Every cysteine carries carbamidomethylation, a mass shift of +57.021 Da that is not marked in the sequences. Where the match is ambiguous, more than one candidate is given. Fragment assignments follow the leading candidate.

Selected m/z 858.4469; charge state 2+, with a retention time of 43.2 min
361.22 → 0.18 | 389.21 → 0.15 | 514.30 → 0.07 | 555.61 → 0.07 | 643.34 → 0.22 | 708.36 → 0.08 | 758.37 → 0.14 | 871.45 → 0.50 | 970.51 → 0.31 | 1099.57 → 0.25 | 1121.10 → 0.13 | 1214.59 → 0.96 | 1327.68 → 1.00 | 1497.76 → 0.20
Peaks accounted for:
* 514.30 = y4
* 643.34 = y5 +E
* 758.37 = y6 +D
* 871.45 = y7 +I
* 970.51 = y8 +V
* 1099.57 = y9 +E
* 1214.59 = y10 +D
* 1327.68 = y11 +I
* 1497.76 = y13 +GI
Proposed peptide: AFGIIDEVIDERPLE
Match confidence: 99%
Mods: none; Mass error: +0.9 ppm; Bond coverage: 9 of 14; Termini: one end was not made by the enzyme; Residues whose order the peaks leave open: A1-F2, G3-I4, R12-E15

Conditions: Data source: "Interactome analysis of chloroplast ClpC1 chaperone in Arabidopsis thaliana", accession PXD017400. Sample origin: Arabidopsis thaliana. The sample: material: rosette leaf, StrepTactin affinity eluate. The digesting enzyme was trypsin. MS/MS acquired on Q Exactive.